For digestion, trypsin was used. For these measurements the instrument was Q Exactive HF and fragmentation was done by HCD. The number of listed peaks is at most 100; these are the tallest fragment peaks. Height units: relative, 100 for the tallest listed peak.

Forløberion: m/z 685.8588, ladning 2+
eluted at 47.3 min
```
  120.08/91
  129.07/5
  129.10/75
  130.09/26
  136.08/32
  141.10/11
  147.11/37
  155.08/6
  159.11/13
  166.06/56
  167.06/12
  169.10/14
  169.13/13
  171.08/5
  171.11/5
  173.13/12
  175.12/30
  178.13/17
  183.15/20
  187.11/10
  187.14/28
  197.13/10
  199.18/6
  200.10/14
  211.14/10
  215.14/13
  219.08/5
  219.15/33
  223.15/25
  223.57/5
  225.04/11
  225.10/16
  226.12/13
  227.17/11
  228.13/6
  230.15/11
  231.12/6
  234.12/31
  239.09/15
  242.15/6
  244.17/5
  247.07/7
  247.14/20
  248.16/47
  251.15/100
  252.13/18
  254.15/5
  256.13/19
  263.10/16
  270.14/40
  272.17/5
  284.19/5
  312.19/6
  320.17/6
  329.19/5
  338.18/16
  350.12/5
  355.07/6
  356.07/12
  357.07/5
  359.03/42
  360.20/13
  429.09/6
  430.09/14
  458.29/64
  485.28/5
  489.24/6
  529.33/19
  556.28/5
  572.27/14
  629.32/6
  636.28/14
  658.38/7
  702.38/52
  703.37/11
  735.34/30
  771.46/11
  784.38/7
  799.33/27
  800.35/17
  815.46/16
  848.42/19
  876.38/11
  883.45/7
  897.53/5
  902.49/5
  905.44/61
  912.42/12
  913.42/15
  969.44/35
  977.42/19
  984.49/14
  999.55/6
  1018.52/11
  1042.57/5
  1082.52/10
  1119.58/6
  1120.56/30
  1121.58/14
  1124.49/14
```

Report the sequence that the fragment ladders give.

Neutral precursor mass: 1369.703 Da, from m/z 685.8588 at charge 2+.

Beginning at water plus a proton (19.018), read the y ions from the C-terminus:
y1 147.11: +128.09 = K
y2 248.16: +101.05 = T
y4 458.29: +210.13 = a mass that would fit L/I + P
y5 529.33: +71.04 = A
y6 658.38: +129.05 = E
y7 771.46: +113.08 = L/I
y8 902.49: +131.03 = M
y10 1120.56: +218.07 = a mass that would fit A + M(+15.99), or M + S
Going from the last y ion to the whole peptide (MH+): 250.15 = a mass that would fit H + L/I

In the b series, reading runs from the N-terminus and begins at a proton (1.007):
b2 251.15: +250.14 = a mass that would fit H + L/I
b3 338.18: +87.03 = S
b? 913.42: +575.24 = a gap that this step does not resolve

Across the two ladders, b 338.18 to the complement of y 902.49: 131.05 = M

These steps get as far as (250.14 Da)SMMLEA(210.13 Da)TK, leaving the gaps open. L stands for leucine or isoleucine, which have the same mass.

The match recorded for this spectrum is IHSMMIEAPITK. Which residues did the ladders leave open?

250.14 = IH (calculated 250.143)
210.13 = PI (calculated 210.137)
Calculated mass 1369.710 Da; observed 1369.703 Da.

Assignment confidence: 99%
Interpreted peaks:
b2 251.15
y1-18 129.10
y4 458.29
y2 248.16
y1 147.11
y10 1120.56
y1-17 130.09
a2 223.15
y5 529.33
b3 338.18
b8 913.42
y2-18 230.15
y7 771.46
y6 658.38
b3-18 320.17
y11^2 629.32
internal-PIT 312.19
internal-SMM 350.12
y8 902.49
Apparently also in the isolation window: VSTLGLYM[+15.9949]EANR, charge 2, m/z 685.34; its peaks: y1 175.12, b2 187.11, y3 360.20, y4 489.24, y5 636.28, y7 912.42, y8 969.44